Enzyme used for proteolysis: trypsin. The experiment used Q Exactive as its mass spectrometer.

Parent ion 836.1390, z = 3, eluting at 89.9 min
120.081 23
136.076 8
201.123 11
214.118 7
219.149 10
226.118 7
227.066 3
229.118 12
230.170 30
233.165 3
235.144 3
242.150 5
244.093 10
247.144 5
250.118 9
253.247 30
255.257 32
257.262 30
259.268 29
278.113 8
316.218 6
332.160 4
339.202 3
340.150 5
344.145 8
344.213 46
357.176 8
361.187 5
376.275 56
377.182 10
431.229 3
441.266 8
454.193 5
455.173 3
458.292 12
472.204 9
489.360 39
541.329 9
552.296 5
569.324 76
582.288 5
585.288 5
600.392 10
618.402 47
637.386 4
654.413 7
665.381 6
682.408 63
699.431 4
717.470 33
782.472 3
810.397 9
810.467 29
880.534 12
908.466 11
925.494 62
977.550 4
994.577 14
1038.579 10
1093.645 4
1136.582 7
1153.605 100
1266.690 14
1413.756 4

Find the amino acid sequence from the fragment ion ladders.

Precursor m/z 836.1390 at 3+ works out to 2505.395 Da neutral mass.

y series (read from the C-terminus; start 19.018, water plus a proton):
y1 376.275: +357.257 = K(+229.16)
y2 489.360: +113.085 = L/I
y3 618.402: +129.042 = E
y4 717.470: +99.068 = V
y5 880.534: +163.064 = Y
y6 994.577: +114.043 = N
y7 1093.645: +99.068 = V
From the last y ion to the intact peptide (MH+): 1412.76 = a gap of unknown composition

b series, reading in from the N-terminus, initial value a proton (1.007):
b1 344.213: +343.206 = N with the terminal +229.16
b2 441.266: +97.053 = P
b3 569.324: +128.058 = Q
b4 682.408: +113.084 = L/I
b5 810.467: +128.059 = Q
b6 925.494: +115.027 = D
b7 1038.579: +113.085 = L/I
b8 1153.605: +115.026 = D
b9 1266.690: +113.085 = L/I
b10 1413.756: +147.066 = F

We match the spectrum to (tmt)-NPQLQDLDIFVNYVEIK(tmt), calculated mass 2505.388 Da. Caveat: nothing in these steps tells L from I.

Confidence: almost certain, 99%
Interpreted peaks: 376.275 is y1, 489.360 is y2, 618.402 is y3, 717.470 is y4, 880.534 is y5, 994.577 is y6, 1093.645 is y7, 344.213 is b1, 441.266 is b2, 569.324 is b3, 682.408 is b4, 810.467 is b5, 925.494 is b6, 1038.579 is b7, 1153.605 is b8, 1266.690 is b9, 1413.756 is b10, 600.392 is y3-18, 977.550 is y6-17, 552.296 is b3-17, 665.381 is b4-17, 908.466 is b6-17, 1136.582 is b8-17, 316.218 is a1, 541.329 is a3, 654.413 is a4, 782.472 is a5, 201.123 is internal DL-28, 214.118 is internal VN, 219.149 is internal FV-28, 226.118 is internal PQ, 229.118 is internal DL, 242.150 is internal QL, 244.093 is internal QD, 247.144 is internal FV, 250.118 is internal NY-28, 278.113 is internal NY, 339.202 is internal PQL, 344.145 is internal DLD, 357.176 is internal LQD, 361.187 is internal FVN, 377.182 is internal VNY, 472.204 is internal QDLD, 582.288 is internal PQLQD, 120.081 is F immonium, 136.076 is Y immonium, 230.170 is whole tag